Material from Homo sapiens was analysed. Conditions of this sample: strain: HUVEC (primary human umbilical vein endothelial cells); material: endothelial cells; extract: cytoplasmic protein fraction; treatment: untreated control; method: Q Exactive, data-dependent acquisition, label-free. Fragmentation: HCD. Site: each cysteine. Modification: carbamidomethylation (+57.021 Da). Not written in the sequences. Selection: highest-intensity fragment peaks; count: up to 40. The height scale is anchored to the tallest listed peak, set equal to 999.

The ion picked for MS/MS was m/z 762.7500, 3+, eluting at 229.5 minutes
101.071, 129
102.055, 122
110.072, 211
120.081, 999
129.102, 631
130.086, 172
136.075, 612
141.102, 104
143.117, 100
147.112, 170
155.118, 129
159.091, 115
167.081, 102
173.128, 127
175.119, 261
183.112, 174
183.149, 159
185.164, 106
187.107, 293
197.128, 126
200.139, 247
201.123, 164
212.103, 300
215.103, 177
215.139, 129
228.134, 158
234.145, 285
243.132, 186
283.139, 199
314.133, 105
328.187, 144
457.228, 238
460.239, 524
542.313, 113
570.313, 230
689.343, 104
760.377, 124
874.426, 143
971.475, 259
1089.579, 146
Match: DVLELLDKYLIPNATQPESK (0.99)
Modifications: none | Elemental formula: C103H168N24O34 | Monoisotopic mass: 2285.2155 Da | Error: +5.5 ppm | Intensity explained: 63% | Protein match: 14-3-3 protein beta/alpha (YWHAB, P31946) | Location: 98-117 | Species: Homo sapiens | Neutral mass: 2285.228 Da | Order not shown by the fragments: D1-V2, L6-Y9, T15-Q16, P17-E18
Peak identities: 101.071 is Imm-Q, 102.055 is Imm-E, 129.102 is y1-H2O, 130.086 is y1-NH3, 136.075 is Imm-Y, 147.112 is y1, 187.107 is a2, 212.103 is internal-PN, 215.103 is b2, 215.139 is internal-LE-CO, 234.145 is y2, 243.132 is internal-LE, 283.139 is internal-PNA, 314.133 is internal-PES, 328.187 is b3, 457.228 is b4, 460.239 is y4, 542.313 is a5, 570.313 is b5, 689.343 is y6, 760.377 is y7, 874.426 is y8, 971.475 is y9, 1089.579 is b9